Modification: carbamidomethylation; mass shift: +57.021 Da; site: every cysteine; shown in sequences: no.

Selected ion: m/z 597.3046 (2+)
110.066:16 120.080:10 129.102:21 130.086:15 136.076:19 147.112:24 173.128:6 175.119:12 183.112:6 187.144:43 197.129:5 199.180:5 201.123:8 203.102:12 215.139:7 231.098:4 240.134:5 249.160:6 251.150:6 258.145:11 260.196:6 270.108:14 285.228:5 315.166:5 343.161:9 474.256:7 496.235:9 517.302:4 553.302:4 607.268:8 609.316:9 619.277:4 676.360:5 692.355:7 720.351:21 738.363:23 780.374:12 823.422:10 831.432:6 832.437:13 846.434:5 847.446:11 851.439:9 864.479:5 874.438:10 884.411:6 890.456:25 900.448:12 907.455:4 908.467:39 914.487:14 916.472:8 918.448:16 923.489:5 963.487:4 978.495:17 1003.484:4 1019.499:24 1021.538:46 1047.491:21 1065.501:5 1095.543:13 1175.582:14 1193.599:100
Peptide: GDLGIEIPTEK with a sodium ion in place of a proton (+21.982 Da); the site is not settled (prob. 0.90)
Ion assignments: precursor at 1193.599; y9 at 1021.538; y8 at 908.467; y8-18 at 890.456; y1 at 147.112; a10 at 1019.499; y6 at 738.363; b10 at 1047.491; y1-18 at 129.102; b7 at 720.351; b9 at 918.448; y1-17 at 130.086; b9-18 at 900.448; a3 at 258.145; y7 at 851.439; b4 at 343.161; b6 at 607.268; y4 at 474.256; a7 at 692.355; a4 at 315.166

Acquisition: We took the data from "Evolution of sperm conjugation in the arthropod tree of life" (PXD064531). The sample: organism: Cuerna striata; material: spermatostyles (pooled from several males); extract: SDS-PAGE gel slice, in-gel tryptic digest; fraction: gel slice 2. The protease used was trypsin. MS instrument: Orbitrap Fusion Lumos.